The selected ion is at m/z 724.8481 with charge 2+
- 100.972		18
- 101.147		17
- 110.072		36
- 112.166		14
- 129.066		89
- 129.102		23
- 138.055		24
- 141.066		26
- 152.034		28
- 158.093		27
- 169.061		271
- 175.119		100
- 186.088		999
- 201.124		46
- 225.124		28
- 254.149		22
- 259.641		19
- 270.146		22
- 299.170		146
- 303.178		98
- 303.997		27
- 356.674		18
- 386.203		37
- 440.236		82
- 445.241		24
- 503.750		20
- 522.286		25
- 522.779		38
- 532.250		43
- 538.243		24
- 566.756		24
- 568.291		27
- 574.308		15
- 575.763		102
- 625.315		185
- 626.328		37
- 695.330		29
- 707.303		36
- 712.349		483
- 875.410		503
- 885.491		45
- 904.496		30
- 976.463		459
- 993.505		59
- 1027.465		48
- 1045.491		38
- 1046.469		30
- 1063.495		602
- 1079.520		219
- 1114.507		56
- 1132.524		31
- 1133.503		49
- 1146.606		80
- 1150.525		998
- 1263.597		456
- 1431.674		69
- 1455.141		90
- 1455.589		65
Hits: {"GQLSSTYSGQHQR": 0.99}
Modifications: none
Chemical formula: C59H93N21O22
Calculated monoisotopic mass: 1447.6804 Da
Precursor error: +0.9 ppm
Matched intensity: 82%
Cleavages seen: 11 of 12
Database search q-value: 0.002
Precursor neutral mass: 1447.682 Da
Order not shown by the fragments: G1-Q2
Assignments:
- 100.972		18 (none)
- 101.147		17 (none)
- 110.072		36 (imm(H))
- 112.166		14 (none)
- 129.066		89 (none)
- 129.102		23 (none)
- 138.055		24 (none)
- 141.066		26 (none)
- 152.034		28 (none)
- 158.093		27 (a2)
- 169.061		271 (b2-NH3)
- 175.119		100 (y1)
- 186.088		999 (b2)
- 201.124		46 (internal-LS)
- 225.124		28 (none)
- 254.149		22 (none)
- 259.641		19 (none)
- 270.146		22 (none)
- 299.170		146 (b3)
- 303.178		98 (y2)
- 303.997		27 (none)
- 356.674		18 (y6^2)
- 386.203		37 (b4)
- 440.236		82 (y3)
- 445.241		24 (none)
- 503.750		20 (none)
- 522.286		25 (none)
- 522.779		38 (none)
- 532.250		43 (y9^2)
- 538.243		24 (none)
- 566.756		24 (y10-H2O^2)
- 568.291		27 (y4)
- 574.308		15 (none)
- 575.763		102 (y10^2)
- 625.315		185 (y5)
- 626.328		37 (none)
- 695.330		29 (y6-NH3)
- 707.303		36 (none)
- 712.349		483 (y6)
- 875.410		503 (y7)
- 885.491		45 (none)
- 904.496		30 (none)
- 976.463		459 (y8)
- 993.505		59 (none)
- 1027.465		48 (none)
- 1045.491		38 (y9-H2O)
- 1046.469		30 (y9-NH3)
- 1063.495		602 (y9)
- 1079.520		219 (none)
- 1114.507		56 (none)
- 1132.524		31 (y10-H2O)
- 1133.503		49 (y10-NH3)
- 1146.606		80 (none)
- 1150.525		998 (y10)
- 1263.597		456 (y11)
- 1431.674		69 (none)
- 1455.141		90 (none)
- 1455.589		65 (none)

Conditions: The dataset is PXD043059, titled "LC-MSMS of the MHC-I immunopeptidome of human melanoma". The sample was sourced from Homo sapiens. No digest: the peptides were measured without adding a protease. The measurements were made on orbitrap.